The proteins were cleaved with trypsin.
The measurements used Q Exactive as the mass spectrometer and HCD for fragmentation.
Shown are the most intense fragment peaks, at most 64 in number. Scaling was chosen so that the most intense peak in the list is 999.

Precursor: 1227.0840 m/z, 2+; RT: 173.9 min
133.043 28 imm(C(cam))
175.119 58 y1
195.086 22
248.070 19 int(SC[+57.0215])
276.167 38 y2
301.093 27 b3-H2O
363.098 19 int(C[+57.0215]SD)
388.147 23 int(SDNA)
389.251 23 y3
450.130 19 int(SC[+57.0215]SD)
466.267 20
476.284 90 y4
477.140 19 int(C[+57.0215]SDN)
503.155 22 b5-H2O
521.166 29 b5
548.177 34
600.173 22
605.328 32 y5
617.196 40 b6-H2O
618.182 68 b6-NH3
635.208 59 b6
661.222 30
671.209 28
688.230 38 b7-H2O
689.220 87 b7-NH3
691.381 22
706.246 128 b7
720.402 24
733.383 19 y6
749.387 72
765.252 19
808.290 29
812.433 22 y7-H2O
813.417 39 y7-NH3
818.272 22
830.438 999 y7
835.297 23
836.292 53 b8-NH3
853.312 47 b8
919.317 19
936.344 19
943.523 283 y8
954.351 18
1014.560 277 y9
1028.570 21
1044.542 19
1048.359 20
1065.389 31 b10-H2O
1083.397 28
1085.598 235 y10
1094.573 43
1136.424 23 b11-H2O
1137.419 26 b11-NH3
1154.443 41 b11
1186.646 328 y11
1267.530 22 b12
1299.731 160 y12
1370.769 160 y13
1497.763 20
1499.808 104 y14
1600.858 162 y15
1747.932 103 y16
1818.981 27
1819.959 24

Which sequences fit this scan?
* ASC[+57.0215]SDNAFTEALTAALPQESLTR 0.99

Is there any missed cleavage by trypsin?
No missed cleavages.